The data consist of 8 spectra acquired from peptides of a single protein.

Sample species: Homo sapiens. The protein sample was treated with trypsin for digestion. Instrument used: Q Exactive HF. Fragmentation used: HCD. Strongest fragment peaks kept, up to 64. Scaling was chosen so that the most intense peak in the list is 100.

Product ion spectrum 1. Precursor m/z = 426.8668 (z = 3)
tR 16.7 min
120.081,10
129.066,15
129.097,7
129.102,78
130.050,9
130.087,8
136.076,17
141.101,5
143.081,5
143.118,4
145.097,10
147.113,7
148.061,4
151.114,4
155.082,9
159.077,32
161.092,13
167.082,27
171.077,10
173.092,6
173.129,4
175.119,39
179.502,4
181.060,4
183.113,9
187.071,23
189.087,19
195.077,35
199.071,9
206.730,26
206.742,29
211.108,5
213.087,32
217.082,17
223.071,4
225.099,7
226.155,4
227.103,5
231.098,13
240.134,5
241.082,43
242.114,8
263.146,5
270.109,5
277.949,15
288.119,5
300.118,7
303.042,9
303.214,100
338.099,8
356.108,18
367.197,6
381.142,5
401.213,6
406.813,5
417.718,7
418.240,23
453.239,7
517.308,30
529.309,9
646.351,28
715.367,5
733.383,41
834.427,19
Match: EEDATSEVDKR, secure, 99%
Peak assignments: 175.119 = y1, 231.098 = a2, 241.082 = b2-H2O, 270.109 = int DAT-H2O, 288.119 = int DAT, 303.214 = y2, 356.108 = b3-H2O, 367.197 = y6^2+, 401.213 = y3-NH3, 417.718 = y7^2+, 418.240 = y3, 453.239 = y8^2+, 517.308 = y4, 646.351 = y5, 715.367 = y6-H2O, 733.383 = y6, 834.427 = y7

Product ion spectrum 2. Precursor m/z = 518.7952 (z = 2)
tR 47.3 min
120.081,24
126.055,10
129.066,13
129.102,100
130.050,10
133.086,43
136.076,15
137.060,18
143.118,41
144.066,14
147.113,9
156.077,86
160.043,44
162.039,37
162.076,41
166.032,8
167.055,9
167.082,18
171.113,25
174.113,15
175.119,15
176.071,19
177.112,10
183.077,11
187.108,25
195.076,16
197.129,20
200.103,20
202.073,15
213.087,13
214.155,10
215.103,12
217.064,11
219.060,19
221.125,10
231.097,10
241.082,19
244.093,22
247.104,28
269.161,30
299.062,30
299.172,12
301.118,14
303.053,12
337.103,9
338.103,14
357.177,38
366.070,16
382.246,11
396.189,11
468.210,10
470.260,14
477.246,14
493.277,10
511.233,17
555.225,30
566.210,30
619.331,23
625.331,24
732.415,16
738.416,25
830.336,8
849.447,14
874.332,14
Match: VAQLDQLLH, secure, 99%
Peak assignments: 143.118 = a2, 156.077 = y1, 171.113 = b2, 269.161 = y2, 299.172 = b3, 357.177 = int QLD, 382.246 = y3, 470.260 = int LDQL, 493.277 = y4-NH3, 625.331 = y5, 738.416 = y6, 849.447 = y7-NH3

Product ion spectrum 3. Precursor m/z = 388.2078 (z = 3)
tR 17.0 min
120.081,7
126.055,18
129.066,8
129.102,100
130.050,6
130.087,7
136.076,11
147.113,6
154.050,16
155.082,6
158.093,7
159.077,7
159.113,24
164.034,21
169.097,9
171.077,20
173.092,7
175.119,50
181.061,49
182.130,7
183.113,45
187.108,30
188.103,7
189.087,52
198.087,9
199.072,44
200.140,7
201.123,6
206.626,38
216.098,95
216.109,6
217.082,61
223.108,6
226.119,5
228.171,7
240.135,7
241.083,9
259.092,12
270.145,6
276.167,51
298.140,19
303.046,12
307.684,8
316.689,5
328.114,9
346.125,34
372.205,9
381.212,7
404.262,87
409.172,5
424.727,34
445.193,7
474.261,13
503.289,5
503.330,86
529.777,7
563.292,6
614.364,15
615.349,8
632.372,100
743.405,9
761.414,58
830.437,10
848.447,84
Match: SQVSEEVKTR, secure, 99%
Peak assignments: 158.093 = y1-NH3, 159.113 = int VS-CO, 169.097 = int VS-H2O, 175.119 = y1, 187.108 = int VS, 188.103 = a2, 189.087 = int SE-CO, 198.087 = b2-H2O, 199.072 = b2-NH3, 216.098 = b2, 217.082 = int SE, 228.171 = int VK, 241.083 = int EE-H2O, 259.092 = int EE, 276.167 = y2, 298.140 = b3-NH3, 307.684 = y5-H2O^2+, 316.689 = y5^2+, 328.114 = int SEE-H2O, 346.125 = int SEE, 372.205 = y6-H2O^2+, 381.212 = y6^2+, 404.262 = y3, 424.727 = y7^2+, 445.193 = int VSEE, 474.261 = y8^2+, 503.330 = y4, 529.777 = y9-NH3^2+, 614.364 = y5-H2O, 615.349 = y5-NH3, 632.372 = y5, 743.405 = y6-H2O, 761.414 = y6, 830.437 = y7-H2O, 848.447 = y7

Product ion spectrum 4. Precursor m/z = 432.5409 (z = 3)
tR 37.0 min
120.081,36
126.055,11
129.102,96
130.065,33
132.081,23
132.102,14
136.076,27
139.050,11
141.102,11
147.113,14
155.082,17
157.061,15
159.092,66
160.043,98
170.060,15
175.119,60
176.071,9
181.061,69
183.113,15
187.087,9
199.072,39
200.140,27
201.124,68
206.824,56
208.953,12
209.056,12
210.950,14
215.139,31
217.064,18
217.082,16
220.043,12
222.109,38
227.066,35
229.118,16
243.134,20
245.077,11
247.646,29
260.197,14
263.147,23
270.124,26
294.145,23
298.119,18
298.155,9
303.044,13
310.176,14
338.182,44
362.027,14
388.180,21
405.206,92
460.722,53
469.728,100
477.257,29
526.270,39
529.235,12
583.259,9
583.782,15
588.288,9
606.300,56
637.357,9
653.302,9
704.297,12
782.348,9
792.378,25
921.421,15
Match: EDLEWERYR, secure, 99%
Peak assignments: 136.076 = Y immonium, 159.092 = W immonium, 175.119 = y1, 217.082 = a2, 227.066 = b2-H2O, 245.077 = b2, 247.646 = y3^2+, 338.182 = y2, 405.206 = y5^2+, 460.722 = y6-H2O^2+, 469.728 = y6^2+, 477.257 = y3-NH3, 526.270 = y7^2+, 583.782 = y8^2+, 606.300 = y4-NH3, 792.378 = y5-NH3, 921.421 = y6-NH3

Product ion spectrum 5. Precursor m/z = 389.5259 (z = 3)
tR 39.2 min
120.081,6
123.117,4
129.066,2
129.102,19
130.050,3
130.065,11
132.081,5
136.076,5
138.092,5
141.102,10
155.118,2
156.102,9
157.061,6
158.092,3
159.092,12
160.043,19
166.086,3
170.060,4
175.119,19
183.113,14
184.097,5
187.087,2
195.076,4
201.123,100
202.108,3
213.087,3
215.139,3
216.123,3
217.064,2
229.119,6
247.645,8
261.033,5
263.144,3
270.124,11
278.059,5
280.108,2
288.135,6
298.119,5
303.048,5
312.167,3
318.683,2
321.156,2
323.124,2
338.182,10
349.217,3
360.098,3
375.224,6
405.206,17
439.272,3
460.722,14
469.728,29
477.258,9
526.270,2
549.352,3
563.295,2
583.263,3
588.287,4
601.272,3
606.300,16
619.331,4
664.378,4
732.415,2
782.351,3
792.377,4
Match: DLEWERYR, secure, 99%
Peak assignments: 136.076 = Y immonium, 158.092 = y1-NH3, 159.092 = W immonium, 175.119 = y1, 201.123 = a2, 229.119 = b2, 247.645 = y3^2+, 312.167 = y4^2+, 321.156 = y2-NH3, 338.182 = y2, 405.206 = y5^2+, 460.722 = y6-H2O^2+, 469.728 = y6^2+, 477.258 = y3-NH3, 526.270 = y7^2+, 601.272 = int EWER, 606.300 = y4-NH3, 792.377 = y5-NH3

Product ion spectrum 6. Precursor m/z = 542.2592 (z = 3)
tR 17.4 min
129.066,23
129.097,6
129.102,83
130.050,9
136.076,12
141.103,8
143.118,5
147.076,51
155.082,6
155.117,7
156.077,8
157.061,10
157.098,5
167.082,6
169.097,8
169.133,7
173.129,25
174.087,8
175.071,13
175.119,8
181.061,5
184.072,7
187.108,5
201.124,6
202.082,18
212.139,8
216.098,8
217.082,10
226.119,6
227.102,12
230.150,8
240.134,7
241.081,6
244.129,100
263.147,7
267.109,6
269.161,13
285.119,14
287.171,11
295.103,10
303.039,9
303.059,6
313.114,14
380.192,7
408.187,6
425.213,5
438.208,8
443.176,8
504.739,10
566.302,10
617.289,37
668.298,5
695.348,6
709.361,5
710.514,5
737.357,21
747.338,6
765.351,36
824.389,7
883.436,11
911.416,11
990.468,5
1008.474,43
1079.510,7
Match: SSQGGSLPSEEKGHPQ, secure, 99%
Peak assignments: 129.066 = y1-H2O, 130.050 = y1-NH3, 147.076 = y1, 157.061 = b2-H2O, 173.129 = int SL-CO, 175.071 = b2, 184.072 = int GGS-H2O, 201.124 = int SL, 202.082 = int GGS, 216.098 = int SQ, 217.082 = int SE, 226.119 = y2-H2O, 227.102 = y2-NH3, 244.129 = y2, 285.119 = b3-H2O, 438.208 = y4, 443.176 = int PSEE, 504.739 = y9^2+, 566.302 = y5, 617.289 = b7, 695.348 = y6, 824.389 = y7, 911.416 = y8, 990.468 = y9-H2O, 1008.474 = y9

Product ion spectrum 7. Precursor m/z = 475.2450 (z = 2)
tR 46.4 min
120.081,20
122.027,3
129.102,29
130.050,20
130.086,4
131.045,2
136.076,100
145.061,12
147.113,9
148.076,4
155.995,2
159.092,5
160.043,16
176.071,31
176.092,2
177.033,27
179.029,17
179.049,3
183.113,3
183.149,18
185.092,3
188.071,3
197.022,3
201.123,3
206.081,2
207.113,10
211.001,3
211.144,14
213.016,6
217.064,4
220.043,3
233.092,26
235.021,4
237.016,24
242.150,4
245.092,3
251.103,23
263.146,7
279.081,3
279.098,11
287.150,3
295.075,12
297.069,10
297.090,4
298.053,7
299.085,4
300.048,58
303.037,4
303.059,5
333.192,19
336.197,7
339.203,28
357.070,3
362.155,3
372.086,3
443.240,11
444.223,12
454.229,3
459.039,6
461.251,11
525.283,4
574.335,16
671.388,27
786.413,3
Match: YDPLQWK, secure, 99%
Peak assignments: 129.102 = y1-H2O, 130.086 = y1-NH3, 136.076 = Y immonium, 147.113 = y1, 159.092 = W immonium, 251.103 = a2, 279.098 = b2, 333.192 = y2, 336.197 = y5^2+, 339.203 = int PLQ, 443.240 = y3-H2O, 444.223 = y3-NH3, 454.229 = int DPLQ, 461.251 = y3, 525.283 = int PLQW, 574.335 = y4, 671.388 = y5, 786.413 = y6

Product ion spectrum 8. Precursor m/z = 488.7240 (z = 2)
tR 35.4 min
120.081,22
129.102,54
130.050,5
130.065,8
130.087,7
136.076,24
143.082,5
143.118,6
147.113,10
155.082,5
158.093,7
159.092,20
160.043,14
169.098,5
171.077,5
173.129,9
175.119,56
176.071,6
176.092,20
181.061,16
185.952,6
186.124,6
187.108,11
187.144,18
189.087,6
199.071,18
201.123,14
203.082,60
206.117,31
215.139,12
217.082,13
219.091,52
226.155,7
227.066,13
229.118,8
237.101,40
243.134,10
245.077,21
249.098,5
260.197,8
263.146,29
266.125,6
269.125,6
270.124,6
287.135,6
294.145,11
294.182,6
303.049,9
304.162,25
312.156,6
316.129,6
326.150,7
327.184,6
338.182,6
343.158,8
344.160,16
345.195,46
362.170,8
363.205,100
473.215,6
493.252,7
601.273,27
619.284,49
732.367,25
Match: EDLEWER, probable, 95%
Peak assignments: 158.093 = y1-NH3, 159.092 = W immonium, 175.119 = y1, 217.082 = a2, 227.066 = b2-H2O, 245.077 = b2, 287.135 = y2-NH3, 304.162 = y2, 473.215 = y3-NH3, 601.273 = y4-H2O, 619.284 = y4, 732.367 = y5

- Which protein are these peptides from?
  Secretogranin-1 (CHGB, P05060).

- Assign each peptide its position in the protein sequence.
  SQVSEEVKTR (146-155), EEDATSEVDKR (267-277), SSQGGSLPSEEKGHPQ (293-308), EDLEWER (355-361), EDLEWERYR (355-363), DLEWERYR (356-363), YDPLQWK (526-532), VAQLDQLLH (604-612).

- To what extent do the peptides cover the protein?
  The protein has 677 residues and they cover 62 of them (9%).